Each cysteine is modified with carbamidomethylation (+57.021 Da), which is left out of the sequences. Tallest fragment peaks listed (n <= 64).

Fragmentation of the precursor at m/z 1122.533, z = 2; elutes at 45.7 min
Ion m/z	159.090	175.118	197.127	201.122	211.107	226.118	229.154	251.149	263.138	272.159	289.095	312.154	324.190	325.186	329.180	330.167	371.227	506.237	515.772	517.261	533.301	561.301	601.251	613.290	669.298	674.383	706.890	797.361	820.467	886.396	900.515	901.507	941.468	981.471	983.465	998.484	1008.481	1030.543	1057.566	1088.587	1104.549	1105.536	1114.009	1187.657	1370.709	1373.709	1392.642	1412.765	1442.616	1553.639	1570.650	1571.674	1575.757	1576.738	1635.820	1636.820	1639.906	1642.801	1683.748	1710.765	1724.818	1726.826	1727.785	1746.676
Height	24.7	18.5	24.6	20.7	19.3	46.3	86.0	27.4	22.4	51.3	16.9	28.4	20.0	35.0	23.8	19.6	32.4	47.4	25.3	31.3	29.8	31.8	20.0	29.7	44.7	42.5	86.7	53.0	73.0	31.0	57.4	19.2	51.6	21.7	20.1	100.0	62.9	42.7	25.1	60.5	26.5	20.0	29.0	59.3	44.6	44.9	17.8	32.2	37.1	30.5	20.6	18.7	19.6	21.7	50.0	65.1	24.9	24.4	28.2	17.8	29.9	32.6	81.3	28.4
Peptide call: KGDFLLQNEESSVQYCQAK
ID confidence: 0.90
Modified residues: only the fixed ones | Molecular formula: C96H150N26O34S | Intensity explained: 18% | Taxon: Homo sapiens | Precursor neutral mass: 2243.051 Da
Fragment assignments: 201.122 (y2-NH3), 329.180 (y3-NH3), 506.237 (y4), 561.301 (b5), 669.298 (y5), 674.383 (b6), 797.361 (y6), 983.465 (y8), 1114.009 (p-NH3++), 1442.616 (y12), 1553.639 (y13-NH3), 1575.757 (b14), 1683.748 (y14)

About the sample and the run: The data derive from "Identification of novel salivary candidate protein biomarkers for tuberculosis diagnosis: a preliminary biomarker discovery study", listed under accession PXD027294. The sample material stems from Homo sapiens. Sample details: material: saliva. Proteins were digested with trypsin. Fragmentation was carried out by HCD, with Q Exactive as the instrument.